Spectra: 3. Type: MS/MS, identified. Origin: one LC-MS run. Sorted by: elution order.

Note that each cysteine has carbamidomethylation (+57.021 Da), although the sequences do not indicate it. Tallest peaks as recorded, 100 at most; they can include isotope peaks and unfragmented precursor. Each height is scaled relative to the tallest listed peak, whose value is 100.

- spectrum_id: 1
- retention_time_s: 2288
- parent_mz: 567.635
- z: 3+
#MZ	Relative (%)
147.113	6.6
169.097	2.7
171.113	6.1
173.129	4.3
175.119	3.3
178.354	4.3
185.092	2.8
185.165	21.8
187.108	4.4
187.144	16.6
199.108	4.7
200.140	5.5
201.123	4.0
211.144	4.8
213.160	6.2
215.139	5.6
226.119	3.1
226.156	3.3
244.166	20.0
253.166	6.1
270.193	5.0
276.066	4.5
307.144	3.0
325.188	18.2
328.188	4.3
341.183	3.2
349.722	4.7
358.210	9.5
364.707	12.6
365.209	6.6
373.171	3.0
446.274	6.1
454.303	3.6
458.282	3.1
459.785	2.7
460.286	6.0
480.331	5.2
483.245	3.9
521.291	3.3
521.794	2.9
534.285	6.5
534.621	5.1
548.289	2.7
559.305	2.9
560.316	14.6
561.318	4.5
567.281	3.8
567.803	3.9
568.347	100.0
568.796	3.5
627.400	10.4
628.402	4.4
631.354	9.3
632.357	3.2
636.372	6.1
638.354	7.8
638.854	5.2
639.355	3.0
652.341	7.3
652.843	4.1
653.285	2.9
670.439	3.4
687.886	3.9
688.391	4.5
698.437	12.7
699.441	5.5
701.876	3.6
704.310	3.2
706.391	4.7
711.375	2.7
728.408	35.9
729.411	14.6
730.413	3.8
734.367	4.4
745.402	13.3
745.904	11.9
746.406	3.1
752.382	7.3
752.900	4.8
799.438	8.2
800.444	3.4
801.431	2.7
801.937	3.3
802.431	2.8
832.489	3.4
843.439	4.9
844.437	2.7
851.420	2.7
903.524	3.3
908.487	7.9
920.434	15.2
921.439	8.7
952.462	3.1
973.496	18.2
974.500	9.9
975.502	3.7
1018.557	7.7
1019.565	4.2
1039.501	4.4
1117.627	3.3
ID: LRPLFACDPANGLTR
Certainty: 99%
PTMs: only the fixed ones
Chemical formula: C74H121N23O21S
Explained peaks: 175.119 y1; 253.166 b2-17; 270.193 b2; 349.722 b6(2+); 364.707 y7(2+); 365.209 y7(2+) 13C; 446.274 y4; 480.331 b4; 560.316 y5; 561.318 y5 13C; 627.400 b5; 628.402 b5 13C; 631.354 y6; 632.357 y6 13C; 670.439 a6; 698.437 b6; 699.441 b6 13C; 704.310 PLFACD internal; 711.375 y7-17; 728.408 y7; 729.411 y7 13C; 730.413 y7 13C2; 843.439 y8; 844.437 y8 13C; 973.496 b8; 974.500 b8 13C; 975.502 b8 13C2

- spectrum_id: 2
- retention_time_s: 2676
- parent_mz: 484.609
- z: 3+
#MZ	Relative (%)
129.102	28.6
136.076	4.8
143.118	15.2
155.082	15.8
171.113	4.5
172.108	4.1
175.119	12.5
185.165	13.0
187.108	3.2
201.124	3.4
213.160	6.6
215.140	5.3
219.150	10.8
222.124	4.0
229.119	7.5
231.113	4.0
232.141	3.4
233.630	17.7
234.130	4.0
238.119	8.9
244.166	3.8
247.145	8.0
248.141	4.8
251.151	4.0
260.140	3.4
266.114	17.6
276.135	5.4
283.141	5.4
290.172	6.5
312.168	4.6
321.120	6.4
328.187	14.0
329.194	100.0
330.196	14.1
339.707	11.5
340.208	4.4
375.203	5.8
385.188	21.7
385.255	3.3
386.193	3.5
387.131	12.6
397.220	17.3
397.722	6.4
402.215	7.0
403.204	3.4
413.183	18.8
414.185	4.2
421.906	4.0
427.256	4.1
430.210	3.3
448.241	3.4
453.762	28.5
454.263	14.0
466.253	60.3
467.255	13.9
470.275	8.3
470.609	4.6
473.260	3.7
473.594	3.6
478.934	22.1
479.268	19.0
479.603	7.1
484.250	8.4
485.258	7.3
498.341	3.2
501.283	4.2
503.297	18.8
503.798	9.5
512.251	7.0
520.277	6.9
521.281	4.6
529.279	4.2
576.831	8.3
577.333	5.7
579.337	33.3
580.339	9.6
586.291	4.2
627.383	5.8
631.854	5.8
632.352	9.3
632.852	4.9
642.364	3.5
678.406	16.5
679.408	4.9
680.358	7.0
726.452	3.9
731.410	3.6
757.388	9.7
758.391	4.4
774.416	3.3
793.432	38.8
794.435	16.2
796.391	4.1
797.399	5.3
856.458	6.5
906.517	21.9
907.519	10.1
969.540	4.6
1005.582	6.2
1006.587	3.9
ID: [Carbamyl]-KQFVIDVLHPGR
Certainty: 90%
PTMs: carbamylation on the N-terminus
Chemical formula: C66H106N20O17
Explained peaks: 155.082 PG internal; 172.108 b1; 175.119 y1; 185.165 VI-28 internal; 201.124 ID-28 internal; 213.160 VI internal; 219.150 FV-28 internal; 229.119 ID internal; 232.141 y2; 233.630 y4(2+); 234.130 y4(2+) 13C; 247.145 FV internal; 248.141 QF-28 internal; 251.151 LH internal; 276.135 QF internal; 283.141 b2-17; 290.172 y5(2+); 312.168 y3-17; 328.187 VID internal; 329.194 y3; 330.196 y3 13C; 339.707 y6(2+); 340.208 y6(2+) 13C; 375.203 QFV internal; 397.220 y7(2+); 397.722 y7(2+) 13C; 427.256 VIDV internal; 430.210 b3-17; 448.241 y4-18; 453.762 y8(2+); 454.263 y8(2+) 13C; 466.253 y4; 467.255 y4 13C; 478.934 prec-17(3+); 479.268 prec-17(3+) 13C; 479.603 prec-17(3+) 13C2; 503.297 y9(2+); 503.798 y9(2+) 13C; 529.279 b4-17; 576.831 y10(2+); 577.333 y10(2+) 13C; 579.337 y5; 580.339 y5 13C; 631.854 y11-18(2+); 632.352 y11-17(2+); 632.852 y11-17(2+) 13C; 642.364 b5-17; 678.406 y6; 679.408 y6 13C; 757.388 b6-17; 758.391 b6-17 13C; 774.416 b6; 793.432 y7; 794.435 y7 13C; 856.458 b7-17; 906.517 y8; 907.519 y8 13C; 969.540 b8-17; 1005.582 y9; 1006.587 y9 13C

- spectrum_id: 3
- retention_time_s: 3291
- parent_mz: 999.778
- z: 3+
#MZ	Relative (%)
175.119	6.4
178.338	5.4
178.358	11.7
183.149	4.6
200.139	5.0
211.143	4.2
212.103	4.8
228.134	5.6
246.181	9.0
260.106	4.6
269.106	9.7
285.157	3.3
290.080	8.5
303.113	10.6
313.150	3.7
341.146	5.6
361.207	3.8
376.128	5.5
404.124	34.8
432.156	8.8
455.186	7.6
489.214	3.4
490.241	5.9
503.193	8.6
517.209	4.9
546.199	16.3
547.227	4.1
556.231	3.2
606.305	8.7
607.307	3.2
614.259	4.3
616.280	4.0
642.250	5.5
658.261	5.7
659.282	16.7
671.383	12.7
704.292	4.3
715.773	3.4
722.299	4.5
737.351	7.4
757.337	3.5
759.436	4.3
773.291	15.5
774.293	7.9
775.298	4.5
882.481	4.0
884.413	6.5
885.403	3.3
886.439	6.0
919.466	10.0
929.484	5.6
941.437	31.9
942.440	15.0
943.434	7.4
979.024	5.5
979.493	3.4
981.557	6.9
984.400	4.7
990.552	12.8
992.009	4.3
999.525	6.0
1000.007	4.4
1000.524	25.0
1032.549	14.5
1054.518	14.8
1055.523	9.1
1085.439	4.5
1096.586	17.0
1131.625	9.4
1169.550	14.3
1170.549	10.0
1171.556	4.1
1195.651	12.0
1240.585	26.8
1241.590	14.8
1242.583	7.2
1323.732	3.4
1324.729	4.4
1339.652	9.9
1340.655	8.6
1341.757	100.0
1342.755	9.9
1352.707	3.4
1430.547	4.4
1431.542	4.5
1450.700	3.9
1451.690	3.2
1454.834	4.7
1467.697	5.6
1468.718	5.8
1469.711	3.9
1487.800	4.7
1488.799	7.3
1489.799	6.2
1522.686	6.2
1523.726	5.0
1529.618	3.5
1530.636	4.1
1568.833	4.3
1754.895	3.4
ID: MHWTGCPNTCGQVQVADIGFMGCLTR at M+1
Certainty: 99%
PTMs: only the fixed ones
Chemical formula: C125H194N38O38S5
Explained peaks: 175.119 y1; 269.106 b2; 285.157 GQV internal; 313.150 PNT internal; 376.128 NTC internal; 455.186 b3; 556.231 b4; 606.305 y5; 607.307 y5 13C; 658.261 PNTCGQ internal; 715.773 b12(2+); 737.351 y6; 773.291 b6; 774.293 b6 13C; 775.298 b6 13C2; 884.413 y7; 941.437 y8; 942.440 y8 13C; 984.400 b8; 1054.518 y9; 1055.523 y9 13C; 1085.439 b9; 1169.550 y10; 1170.549 y10 13C; 1171.556 y10 13C2; 1240.585 y11; 1241.590 y11 13C; 1242.583 y11 13C2; 1339.652 y12; 1340.655 y12 13C; 1430.547 b12; 1431.542 b12 13C; 1450.700 y13-17; 1467.697 y13; 1529.618 b13

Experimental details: The sample is from Arabidopsis thaliana. Label-free proteomics of Arabidopsis seedlings overexpressing AtYchF1 or AtRPS7 in their respective knockdown mutant backgrounds. Lines expressing interaction-deficient mutant forms are included to assess the functional significance of the YchF1–RPS7 interaction, with Columbia wild type as a control. Total protein from 11-day-old whole seedlings, chloroform-methanol precipitation, urea lysis, DTT/iodoacetamide, overnight tryptic digestion, C18 desalting; label-free LC-MS/MS on an Orbitrap Fusion Lumos. Proteins were subjected to digestion with trypsin. The instrument was Orbitrap Fusion Lumos, and the fragmentation method was HCD.